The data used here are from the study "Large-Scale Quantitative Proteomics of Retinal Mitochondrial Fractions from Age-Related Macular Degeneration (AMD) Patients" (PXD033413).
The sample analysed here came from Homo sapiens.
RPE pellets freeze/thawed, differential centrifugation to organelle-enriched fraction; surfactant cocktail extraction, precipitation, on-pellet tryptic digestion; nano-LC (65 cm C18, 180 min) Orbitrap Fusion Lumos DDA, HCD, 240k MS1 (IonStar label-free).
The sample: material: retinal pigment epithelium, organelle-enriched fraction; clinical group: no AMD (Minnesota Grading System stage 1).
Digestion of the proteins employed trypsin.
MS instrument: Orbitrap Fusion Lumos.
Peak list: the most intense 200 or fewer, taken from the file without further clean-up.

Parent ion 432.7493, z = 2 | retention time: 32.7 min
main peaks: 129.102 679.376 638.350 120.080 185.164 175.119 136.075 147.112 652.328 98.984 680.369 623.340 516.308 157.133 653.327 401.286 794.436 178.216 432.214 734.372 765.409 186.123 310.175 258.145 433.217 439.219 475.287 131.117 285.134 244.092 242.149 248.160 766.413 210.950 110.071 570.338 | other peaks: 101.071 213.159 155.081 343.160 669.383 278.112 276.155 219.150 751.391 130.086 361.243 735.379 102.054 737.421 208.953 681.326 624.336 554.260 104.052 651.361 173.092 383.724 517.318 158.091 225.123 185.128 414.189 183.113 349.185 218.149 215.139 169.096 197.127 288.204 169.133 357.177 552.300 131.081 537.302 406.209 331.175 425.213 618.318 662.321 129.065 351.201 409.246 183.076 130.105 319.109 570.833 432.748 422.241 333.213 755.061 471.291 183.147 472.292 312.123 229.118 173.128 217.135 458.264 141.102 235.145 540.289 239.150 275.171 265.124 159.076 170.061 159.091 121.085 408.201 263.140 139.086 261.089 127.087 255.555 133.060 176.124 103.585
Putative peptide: GKYDLLR, moderate, 65%
Precursor neutral mass: 863.484 Da
Labelled peaks:
y5+: 679.38
y1+: 175.12
immonium Y: 136.08
y4+: 516.31
y3+: 401.29
b2+: 186.12
y1-NH3+: 158.09
b3+: 349.19
b2-NH3+: 169.10
y2+: 288.20
b3-H2O+: 331.18
p++: 432.75
y1+ M+1: 176.12